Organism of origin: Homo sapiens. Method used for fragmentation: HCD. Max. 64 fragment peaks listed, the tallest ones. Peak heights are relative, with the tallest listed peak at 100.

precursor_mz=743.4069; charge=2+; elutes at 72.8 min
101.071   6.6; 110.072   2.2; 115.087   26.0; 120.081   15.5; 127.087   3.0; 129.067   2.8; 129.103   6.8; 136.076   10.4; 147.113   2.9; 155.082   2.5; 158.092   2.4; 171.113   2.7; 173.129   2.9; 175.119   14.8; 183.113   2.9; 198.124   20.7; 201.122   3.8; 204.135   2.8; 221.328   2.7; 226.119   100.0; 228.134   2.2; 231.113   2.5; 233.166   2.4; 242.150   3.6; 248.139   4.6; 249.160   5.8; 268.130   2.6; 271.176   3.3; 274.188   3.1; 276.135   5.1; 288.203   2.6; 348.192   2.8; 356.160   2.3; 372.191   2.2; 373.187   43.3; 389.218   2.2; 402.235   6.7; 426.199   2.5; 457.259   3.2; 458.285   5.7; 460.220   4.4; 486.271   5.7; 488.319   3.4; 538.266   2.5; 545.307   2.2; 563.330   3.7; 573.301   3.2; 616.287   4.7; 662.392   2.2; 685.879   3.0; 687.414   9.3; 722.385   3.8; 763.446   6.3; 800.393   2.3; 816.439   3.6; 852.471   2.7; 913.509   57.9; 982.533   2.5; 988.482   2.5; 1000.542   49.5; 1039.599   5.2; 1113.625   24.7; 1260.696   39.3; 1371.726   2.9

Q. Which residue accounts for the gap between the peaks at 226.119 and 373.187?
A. A difference of 147.068 is observed; it matches phenylalanine (F), residue mass 147.068.

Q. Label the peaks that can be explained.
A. 175.119 y1 | 288.203 y2 | 488.319 y4 | 687.414 y6 | 913.509 y8 | 457.259 y8²⁺ | 1000.542 y9 | 1113.625 y10 | 1260.696 y11 | 226.119 b2 | 373.187 b3 | 486.271 b4 | 573.301 b5 | 158.092 y1-NH3 | 271.176 y2-NH3 | 982.533 y9-H2O | 1371.726 y12-NH3 | 685.879 y12-H2O²⁺ | 356.160 b3-NH3 | 198.124 a2 | 545.307 a5 | 173.129 internal LS-CO | 183.113 internal LS-H2O | 201.122 internal LS | 248.139 internal QF-CO | 276.135 internal QF | 348.192 internal FLS | 389.218 internal QFL | 426.199 internal PEAQ | 101.071 imm. Q | 120.081 imm. F

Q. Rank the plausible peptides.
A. PQFLSPEAQSLLR (confidence 99%)